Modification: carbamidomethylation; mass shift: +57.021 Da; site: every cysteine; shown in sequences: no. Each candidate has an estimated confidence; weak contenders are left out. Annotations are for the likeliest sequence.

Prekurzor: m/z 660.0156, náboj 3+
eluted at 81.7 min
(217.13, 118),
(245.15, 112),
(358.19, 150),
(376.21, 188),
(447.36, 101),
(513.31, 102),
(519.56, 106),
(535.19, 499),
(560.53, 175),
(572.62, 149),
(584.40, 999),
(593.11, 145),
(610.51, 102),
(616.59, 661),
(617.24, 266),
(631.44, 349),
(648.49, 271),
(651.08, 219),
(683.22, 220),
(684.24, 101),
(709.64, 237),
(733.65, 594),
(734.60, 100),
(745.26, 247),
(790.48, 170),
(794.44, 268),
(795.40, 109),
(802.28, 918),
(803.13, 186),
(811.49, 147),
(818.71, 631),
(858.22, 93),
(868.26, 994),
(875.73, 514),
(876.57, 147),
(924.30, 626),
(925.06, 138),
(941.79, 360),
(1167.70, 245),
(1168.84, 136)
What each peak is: 584.40: y11^2+ or y16^3+ | 802.28: y15^2+ or b14^2+ | 616.59: y17^3+ | 924.30: y17^2+ | 733.65: y14^2+ | 875.73: y16^2+ | 535.19: y15^3+ or b14^3+ | 941.79: y9 | 631.44: y7 | 648.49: y12^2+ | 794.44: y8 | 1167.70: y11 | 683.22: b6 | 376.21: y4 or b3 | 560.53: y6 | 358.19: b3-H2O or y4-H2O | 811.49: b7 | 593.11: b10^2+ | 1168.84: y11 iso1 | 795.40: y8 iso1 | 519.56: b9^2+ | 513.31: b4 | 684.24: b6 iso1 | 447.36: y5
Match: MPFHGLKPEFYALAAGTK
Match confidence: 0.99
Modifications: none
Calculated monoisotopic mass: 1977.0182 Da
Mass error: +3.4 ppm
Intensity explained: 67%
Source protein: Type II NADH:quinone oxidoreductase (NWMN_0809, A0A0H3K7R5)
Residues: 37-54
Protein's organism: Staphylococcus aureus

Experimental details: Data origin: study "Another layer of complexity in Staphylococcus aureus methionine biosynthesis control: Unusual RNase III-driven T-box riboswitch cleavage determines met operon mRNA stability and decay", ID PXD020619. The sample is from Staphylococcus aureus subsp. aureus str. Newman. Sample conditions: strain: Newman; material: cells; medium: chemically defined medium without methionine; treatment: methionine addition after methionine deprivation; dose: 10 mM methionine; time: 240 min after methionine addition; method: Orbitrap Elite, label-free. The protease here was trypsin. Precursor fragmentation: CID. Fragment m/z values are accurate only to about 0.5.